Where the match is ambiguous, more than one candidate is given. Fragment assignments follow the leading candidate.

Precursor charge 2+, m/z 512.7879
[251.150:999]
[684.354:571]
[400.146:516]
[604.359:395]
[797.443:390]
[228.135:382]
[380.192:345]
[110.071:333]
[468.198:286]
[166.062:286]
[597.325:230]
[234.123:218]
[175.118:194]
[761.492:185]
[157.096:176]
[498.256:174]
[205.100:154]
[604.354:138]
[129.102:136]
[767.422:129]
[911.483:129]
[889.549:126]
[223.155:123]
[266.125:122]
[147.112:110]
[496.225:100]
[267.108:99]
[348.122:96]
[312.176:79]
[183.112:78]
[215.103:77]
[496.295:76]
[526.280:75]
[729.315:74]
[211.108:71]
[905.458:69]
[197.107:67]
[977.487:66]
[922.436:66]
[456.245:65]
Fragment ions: imm(H) 110.07 | y_1+ 175.12 | b_2-NH3+ 211.11 | b_2+ 228.14 | y_2+ 312.18 | y_7++ 456.25 | y_3+ 498.26 | y_4+ 597.33 | y_5+ 684.35 | y_6+ 797.44 | y_7+ 911.48
Proposed sequence: LNLSVWHR
Estimated confidence: near certain
Not ruled out: none
Modified residues: none; Elemental formula: C47H73N15O11; Calculated mass: 1023.5614 Da; Mass error: -0.1 ppm; Explained intensity: 33%; Bonds covered: 7 of 7; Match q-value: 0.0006; Precursor neutral mass: 1023.561 Da

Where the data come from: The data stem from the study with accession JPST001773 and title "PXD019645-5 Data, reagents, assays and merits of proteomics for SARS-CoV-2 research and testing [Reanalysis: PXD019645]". Protein cleavage by trypsin. These spectra were measured on Orbitrap Fusion Lumos.